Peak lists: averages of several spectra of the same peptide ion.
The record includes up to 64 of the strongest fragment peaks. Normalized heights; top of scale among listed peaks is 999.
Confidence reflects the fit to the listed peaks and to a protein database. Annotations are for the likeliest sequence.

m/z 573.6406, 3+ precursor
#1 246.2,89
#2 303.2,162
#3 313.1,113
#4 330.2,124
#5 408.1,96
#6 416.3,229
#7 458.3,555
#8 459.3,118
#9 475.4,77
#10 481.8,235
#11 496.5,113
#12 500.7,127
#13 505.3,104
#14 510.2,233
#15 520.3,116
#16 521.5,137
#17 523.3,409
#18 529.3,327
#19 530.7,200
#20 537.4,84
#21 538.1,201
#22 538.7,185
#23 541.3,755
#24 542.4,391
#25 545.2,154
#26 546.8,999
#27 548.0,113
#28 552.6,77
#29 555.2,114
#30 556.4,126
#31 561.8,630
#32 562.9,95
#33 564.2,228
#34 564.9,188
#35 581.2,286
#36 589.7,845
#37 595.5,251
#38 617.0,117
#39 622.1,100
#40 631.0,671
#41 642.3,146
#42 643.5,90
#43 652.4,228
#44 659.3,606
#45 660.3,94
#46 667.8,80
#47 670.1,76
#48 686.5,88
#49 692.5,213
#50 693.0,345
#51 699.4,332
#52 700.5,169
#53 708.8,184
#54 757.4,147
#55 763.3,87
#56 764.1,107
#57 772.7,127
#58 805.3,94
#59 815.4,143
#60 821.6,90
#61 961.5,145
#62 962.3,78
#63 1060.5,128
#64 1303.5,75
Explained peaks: y2 at 303.2; y5(2+) at 330.2; y3 at 416.3; b6-H2O at 523.3; b11(2+) at 530.7; y9-H2O(2+) at 537.4; b6 at 541.3; y4 at 545.2; y10(2+) at 589.7; y5-NH3 at 642.3; b13(2+) at 652.4; y5 at 659.3; y5+i at 660.3; y12(2+) at 667.8; b14(2+) at 708.8; b8 at 757.4; b15-H2O(2+) at 764.1; y7 at 815.4; b10 at 961.5; b11 at 1060.5; b13 at 1303.5
Plausible peptides:
- IGTLGVSEFGVNELQR (99%)
PTMs: none
Molecular formula: C75H123N21O25
Matched intensity: 36%
Bonds covered: 9 of 15
From protein: Putative glutamate--cysteine ligase regulatory subunit (SPCC737.06c, O94246)
Order taken from the database: I1-L4, G5-V6, S7-E8, Q15-R16

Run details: In terms of species, the sample is from Schizosaccharomyces pombe. Fragmentation = CID. Fragment m/z values are accurate only to about 0.5.